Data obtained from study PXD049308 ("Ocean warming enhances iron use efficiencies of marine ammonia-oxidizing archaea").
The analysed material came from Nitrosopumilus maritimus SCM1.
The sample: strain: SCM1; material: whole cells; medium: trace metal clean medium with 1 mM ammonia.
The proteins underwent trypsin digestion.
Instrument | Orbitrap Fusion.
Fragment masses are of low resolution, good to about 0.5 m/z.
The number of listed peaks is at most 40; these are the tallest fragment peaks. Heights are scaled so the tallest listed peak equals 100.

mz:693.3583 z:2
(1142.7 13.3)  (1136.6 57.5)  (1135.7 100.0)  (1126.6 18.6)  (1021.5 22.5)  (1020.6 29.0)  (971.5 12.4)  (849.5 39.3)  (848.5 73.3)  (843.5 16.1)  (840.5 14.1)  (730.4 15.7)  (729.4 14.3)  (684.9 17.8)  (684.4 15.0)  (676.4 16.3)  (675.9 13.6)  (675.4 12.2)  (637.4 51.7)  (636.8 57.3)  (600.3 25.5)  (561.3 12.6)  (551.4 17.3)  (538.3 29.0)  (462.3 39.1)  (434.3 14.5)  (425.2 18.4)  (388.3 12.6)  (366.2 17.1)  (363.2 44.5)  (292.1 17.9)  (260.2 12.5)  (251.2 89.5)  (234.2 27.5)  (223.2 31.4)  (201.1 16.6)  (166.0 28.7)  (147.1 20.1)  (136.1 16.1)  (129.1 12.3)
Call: LHDGDPSIYGAIK 99%
Mods: none | Theoretical neutral mass: 1384.6987 Da | Error: +2.4 ppm | Taxon: Nitrosopumilus maritimus | Precursor neutral mass: 1384.702 Da | Order not shown by the fragments: G4-D5, P6-I8, G10-A11
Matched peaks: y1-H2O+ = 129.1 | Y immonium = 136.1 | y1+ = 147.1 | a2+ = 223.2 | b2-NH3+ = 234.2 | b2+ = 251.2 | y2+ = 260.2 | b3+ = 366.2 | y4+ = 388.3 | b5+ = 538.3 | y5+ = 551.4 | y12++ = 636.8 | parent-H2O++ = 684.4 | y8+ = 848.5 | y8+ iso1 = 849.5 | y10+ = 1020.6 | y10+ iso1 = 1021.5 | b11+ = 1126.6 | y11+ = 1135.7 | y11+ iso1 = 1136.6